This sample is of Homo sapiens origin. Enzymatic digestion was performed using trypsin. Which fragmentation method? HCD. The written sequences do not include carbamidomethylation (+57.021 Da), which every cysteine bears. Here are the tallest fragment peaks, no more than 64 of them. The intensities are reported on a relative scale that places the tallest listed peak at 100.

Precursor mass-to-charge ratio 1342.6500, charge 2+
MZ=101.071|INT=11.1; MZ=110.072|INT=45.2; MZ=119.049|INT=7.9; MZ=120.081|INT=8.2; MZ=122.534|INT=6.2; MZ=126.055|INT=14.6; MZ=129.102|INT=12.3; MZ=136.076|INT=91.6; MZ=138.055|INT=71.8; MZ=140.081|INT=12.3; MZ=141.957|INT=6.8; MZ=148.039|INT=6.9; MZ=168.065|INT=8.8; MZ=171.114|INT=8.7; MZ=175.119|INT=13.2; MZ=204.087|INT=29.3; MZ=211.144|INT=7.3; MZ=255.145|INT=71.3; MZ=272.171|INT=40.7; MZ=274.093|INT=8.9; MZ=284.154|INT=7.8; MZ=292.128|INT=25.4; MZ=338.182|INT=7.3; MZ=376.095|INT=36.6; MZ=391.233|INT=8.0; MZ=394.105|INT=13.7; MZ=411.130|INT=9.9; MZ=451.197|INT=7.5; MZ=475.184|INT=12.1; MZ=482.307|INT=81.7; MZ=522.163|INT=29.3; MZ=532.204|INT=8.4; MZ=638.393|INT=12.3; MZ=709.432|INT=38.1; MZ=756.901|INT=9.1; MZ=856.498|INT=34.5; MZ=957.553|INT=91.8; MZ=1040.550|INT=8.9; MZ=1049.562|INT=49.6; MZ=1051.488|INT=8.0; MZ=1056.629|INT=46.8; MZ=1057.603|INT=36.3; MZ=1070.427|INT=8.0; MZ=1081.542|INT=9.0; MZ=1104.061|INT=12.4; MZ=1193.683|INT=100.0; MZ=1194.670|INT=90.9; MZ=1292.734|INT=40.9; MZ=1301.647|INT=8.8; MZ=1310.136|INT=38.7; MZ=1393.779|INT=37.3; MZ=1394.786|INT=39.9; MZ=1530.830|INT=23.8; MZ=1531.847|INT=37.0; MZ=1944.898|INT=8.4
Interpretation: CSYQ[Deamidated]PTMEGVHTVHVTFAGVPIPR 0.80 or CSYQPTMEGVHTVHVTFAGVPIPR via the M+1 peak 0.20
The extra dalton could be deamidation or an isotope peak.
Protein: Filamin-A (FLNA, P21333); Neutral mass: 2683.285 Da
Peaks accounted for (first sequence):
110.07	H immonium
120.08	F immonium
136.08	Y immonium
175.12	y1
211.14	int. PI
255.15	y2-NH3
272.17	y2
338.18	int. VHT
411.13	b3
482.31	y4
522.16	b4-H2O
638.39	y6
709.43	y7
856.50	y8
957.55	y9
1056.63	y10
1193.68	y11
1292.73	y12
1393.78	y13
1394.79	y13 isotope
1530.83	y14